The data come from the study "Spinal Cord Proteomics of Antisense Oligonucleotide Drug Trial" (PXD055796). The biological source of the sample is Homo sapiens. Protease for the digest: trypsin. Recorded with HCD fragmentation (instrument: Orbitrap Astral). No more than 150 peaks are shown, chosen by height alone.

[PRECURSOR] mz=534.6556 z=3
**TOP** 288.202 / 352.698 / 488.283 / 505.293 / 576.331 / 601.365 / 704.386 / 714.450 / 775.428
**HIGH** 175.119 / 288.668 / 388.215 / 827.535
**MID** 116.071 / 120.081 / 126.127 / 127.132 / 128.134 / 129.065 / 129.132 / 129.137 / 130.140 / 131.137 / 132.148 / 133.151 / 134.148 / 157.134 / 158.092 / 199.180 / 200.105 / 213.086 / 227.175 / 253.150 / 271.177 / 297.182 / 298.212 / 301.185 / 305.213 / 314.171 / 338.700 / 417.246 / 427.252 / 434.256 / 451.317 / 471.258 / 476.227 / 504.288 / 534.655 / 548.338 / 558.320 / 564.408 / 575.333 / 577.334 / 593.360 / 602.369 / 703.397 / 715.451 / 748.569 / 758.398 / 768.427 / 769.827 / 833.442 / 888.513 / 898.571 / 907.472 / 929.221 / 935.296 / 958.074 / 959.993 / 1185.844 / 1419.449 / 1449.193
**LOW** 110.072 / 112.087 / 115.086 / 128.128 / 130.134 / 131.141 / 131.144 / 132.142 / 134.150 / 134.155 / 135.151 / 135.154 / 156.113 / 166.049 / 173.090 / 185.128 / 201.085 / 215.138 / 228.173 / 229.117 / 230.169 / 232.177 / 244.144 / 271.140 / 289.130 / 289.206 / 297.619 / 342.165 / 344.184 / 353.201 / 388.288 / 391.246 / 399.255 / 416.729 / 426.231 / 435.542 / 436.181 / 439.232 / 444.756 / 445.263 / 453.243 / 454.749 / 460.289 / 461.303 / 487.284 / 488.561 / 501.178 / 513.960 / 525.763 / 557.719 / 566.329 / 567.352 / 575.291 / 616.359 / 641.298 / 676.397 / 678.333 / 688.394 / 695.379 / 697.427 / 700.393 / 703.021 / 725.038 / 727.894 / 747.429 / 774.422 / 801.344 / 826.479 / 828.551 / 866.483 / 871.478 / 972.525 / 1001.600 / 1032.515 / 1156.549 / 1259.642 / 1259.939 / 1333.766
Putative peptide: (+304.21)-EAAQALLLAELR
Reliability: confident, 99%
Alternative assignments: none
Calculated monoisotopic mass: 1600.9473 Da; Mass error: -1.5 ppm; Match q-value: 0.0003; Source protein: WD repeat-containing protein 7 (WDR7, Q9Y4E6); Location: 1025-1036; Protein's organism: Homo sapiens; Order not fixed by the main ion series: none
Peak identities:
175.119 y1
288.202 y2
417.246 y3
488.283 y4
601.365 y5
301.185 y5^2+
714.450 y6
827.535 y7
898.571 y8
434.256 b1
505.293 b2
576.331 b3
704.386 b4
775.428 b5
888.513 b6
1001.600 b7
158.092 y1-NH3
271.177 y2-NH3
471.258 y4-NH3
697.427 y6-NH3
487.284 b2-H2O
558.320 b3-H2O
758.398 b5-NH3
871.478 b6-NH3
548.338 a3
676.397 a4
747.429 a5
534.655 parent^3+
157.134 int AL-CO
173.090 int AE-CO
185.128 int AL
199.180 int LL-CO
200.105 int AQ
201.085 int AE
227.175 int LL
271.140 int AAQ
298.212 int ALL
314.171 int LAE
427.252 int LLAE
112.087 imm R-NH3
305.213 intact tag
126.127 tag reporter
127.132 tag reporter
128.128 tag reporter
128.134 tag reporter
129.132 tag reporter
129.137 tag reporter
130.134 tag reporter
130.140 tag reporter
131.137 tag reporter
131.141 tag reporter
131.144 tag reporter
132.142 tag reporter
132.148 tag reporter
133.151 tag reporter
134.148 tag reporter
134.150 tag reporter
134.155 tag reporter
135.151 tag reporter
135.154 tag reporter
289.206 y2 isotope
577.334 b3 isotope
602.369 y5 isotope
715.451 y6 isotope